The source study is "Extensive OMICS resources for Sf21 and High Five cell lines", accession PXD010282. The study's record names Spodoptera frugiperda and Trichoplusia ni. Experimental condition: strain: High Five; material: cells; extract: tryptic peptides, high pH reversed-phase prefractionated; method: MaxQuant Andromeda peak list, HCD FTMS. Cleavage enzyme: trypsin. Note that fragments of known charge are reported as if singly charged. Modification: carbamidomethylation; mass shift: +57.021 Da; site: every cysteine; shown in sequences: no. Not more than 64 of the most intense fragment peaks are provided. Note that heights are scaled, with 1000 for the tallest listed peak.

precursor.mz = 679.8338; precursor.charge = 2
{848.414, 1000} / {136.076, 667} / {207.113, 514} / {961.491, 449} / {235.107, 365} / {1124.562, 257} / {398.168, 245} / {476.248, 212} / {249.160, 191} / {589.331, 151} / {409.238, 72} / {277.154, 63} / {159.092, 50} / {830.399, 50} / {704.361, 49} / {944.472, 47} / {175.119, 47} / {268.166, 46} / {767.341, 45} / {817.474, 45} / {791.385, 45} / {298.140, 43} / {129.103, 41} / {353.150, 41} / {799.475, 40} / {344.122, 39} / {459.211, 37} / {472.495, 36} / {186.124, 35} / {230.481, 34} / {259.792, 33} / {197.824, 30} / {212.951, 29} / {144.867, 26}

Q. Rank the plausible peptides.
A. {"SFYLGSDIGNASK": "99%"}

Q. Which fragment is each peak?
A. 129.103 is y1-H2O, 136.076 is Imm-Y, 207.113 is a2, 235.107 is b2, 249.160 is internal YL-CO, 277.154 is internal YL, 398.168 is b3, 459.211 is y5-NH3, 476.248 is y5, 589.331 is y6, 704.361 is y7, 791.385 is y8, 830.399 is y9-H2O, 848.414 is y9, 944.472 is y10-NH3, 961.491 is y10, 1124.562 is y11